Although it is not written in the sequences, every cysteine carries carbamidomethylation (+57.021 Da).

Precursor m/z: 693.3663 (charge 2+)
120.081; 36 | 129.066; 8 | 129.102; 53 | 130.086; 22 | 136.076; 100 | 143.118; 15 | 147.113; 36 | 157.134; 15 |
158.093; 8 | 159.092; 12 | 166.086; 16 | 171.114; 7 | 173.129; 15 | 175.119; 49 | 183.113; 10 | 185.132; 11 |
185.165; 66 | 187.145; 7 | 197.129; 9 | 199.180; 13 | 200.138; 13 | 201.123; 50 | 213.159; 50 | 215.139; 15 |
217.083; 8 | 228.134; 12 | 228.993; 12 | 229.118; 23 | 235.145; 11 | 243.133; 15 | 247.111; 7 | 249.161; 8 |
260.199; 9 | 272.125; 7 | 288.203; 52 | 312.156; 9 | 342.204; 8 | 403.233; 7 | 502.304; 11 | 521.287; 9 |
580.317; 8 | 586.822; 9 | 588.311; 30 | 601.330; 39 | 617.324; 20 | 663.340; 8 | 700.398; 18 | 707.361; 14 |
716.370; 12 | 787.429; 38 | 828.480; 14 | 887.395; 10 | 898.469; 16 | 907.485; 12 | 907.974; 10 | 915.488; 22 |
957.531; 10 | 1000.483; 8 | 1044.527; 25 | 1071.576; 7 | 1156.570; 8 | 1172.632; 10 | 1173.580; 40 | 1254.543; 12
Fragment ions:
- y1 +R, 175.119
- y2 +I, 288.203
- y3 +D, 403.233
- y5 +DV, 617.324
- y7 +GL, 787.429
- y8 +Q, 915.488
- y9 +E, 1044.527
- y10 +E, 1173.580
- b2 +VL, 213.159
- b3 +E, 342.204
- y1-NH3, 158.093
- y8-NH3, 898.469
- a2, 185.165
Leading candidate: VLEEQGLDVDIR 0.99
Precursor error: -1.3 ppm
Share of listed intensity explained: 32%
Cleavages seen: 8 of 11
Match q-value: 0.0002
Precursor neutral mass: 1384.718 Da
Residues the ladder does not order: V1-L2, G6-L7, D8-V9

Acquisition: Recorded for this sample: organism: Metallosphaera javensis and Candidatus Micrarchaeota ARM-1; material: whole cells; treatment: co-culture with symbiont ARM-1. Digestion of the proteins employed trypsin. Fragmentation by HCD; spectra measured on Orbitrap Exploris 480.